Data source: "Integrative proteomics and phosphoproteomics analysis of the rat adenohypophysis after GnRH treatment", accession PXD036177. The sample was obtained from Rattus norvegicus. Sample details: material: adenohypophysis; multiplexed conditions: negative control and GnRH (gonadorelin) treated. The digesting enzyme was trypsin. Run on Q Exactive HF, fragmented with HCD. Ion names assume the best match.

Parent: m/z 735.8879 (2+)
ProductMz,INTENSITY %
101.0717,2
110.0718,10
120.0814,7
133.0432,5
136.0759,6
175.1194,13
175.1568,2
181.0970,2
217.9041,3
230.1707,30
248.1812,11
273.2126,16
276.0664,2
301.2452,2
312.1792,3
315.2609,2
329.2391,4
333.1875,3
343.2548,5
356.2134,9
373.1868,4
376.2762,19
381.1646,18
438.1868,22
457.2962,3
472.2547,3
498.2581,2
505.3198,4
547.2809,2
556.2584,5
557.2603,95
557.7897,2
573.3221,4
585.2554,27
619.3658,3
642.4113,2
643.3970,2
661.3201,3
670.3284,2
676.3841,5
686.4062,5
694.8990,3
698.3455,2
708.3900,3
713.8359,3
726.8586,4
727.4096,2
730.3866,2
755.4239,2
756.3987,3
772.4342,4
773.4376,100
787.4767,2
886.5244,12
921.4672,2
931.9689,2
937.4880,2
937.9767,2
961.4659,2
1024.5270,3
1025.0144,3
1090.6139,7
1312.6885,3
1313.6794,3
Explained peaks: 376.2762 y1; 505.3198 y2; 619.3658 y3; 676.3841 y4; 773.4376 y5; 886.5244 y6; 1090.6139 y8; 381.1646 b1; 438.1868 b2; 585.2554 b3; 698.3455 b4; 755.4239 y5-H2O; 557.2603 a3; 120.0814 imm(F); 230.1707 cleaved tag
Plausible peptides:
1. [+229.1629]-C[+47.9847]GFLPGNEK[+229.1629]	highly likely, 90%
Theoretical neutral mass: 1469.7590 Da; Share of listed intensity explained: 65%; Bond coverage: 8 of 8; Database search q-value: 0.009; Measured neutral mass: 1469.761 Da; Residues whose order the peaks leave open: none